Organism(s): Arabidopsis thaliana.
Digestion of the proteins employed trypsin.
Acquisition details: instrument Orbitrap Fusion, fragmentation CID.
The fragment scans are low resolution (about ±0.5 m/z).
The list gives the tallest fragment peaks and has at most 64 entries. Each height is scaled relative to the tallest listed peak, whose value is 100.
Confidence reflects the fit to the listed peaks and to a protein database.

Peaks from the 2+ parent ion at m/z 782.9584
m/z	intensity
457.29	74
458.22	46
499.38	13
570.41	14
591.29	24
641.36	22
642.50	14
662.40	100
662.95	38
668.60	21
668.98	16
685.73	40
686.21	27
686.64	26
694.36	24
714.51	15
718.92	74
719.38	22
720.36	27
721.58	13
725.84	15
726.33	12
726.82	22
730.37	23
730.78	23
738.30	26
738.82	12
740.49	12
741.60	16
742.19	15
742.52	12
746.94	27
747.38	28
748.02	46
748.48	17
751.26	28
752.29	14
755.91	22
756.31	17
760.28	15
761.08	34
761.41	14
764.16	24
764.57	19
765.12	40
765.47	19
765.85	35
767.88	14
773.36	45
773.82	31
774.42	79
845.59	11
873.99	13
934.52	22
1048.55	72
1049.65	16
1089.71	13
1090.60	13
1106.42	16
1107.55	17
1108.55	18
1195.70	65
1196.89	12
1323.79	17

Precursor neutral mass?
Applying (m/z − 1.00728) × 2 yields 1563.902 Da.

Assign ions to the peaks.
591.29,y5
720.36,y6
934.52,y8
1048.55,y9
1195.70,y10
1323.79,y11
662.40,y11++
718.92,y12++
845.59,b7
499.38,b4-H2O
714.51,b6-H2O
773.82,parent-H2O++
1049.65,y9 isotope
1196.89,y10 isotope

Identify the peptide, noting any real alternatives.
- KIKFNTLETTLTR, probability 0.99

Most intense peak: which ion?
The ion y11++ gives the peak at m/z 662.40; it corresponds to the last 11 residues (KFNTLETTLTR), charge 2+.

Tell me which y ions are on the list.
y5, y6, y8, y9, y10, y11 and y12.

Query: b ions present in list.
b7.

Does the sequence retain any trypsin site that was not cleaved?
Yes, 2; the enzyme did not cut after K1 and K3.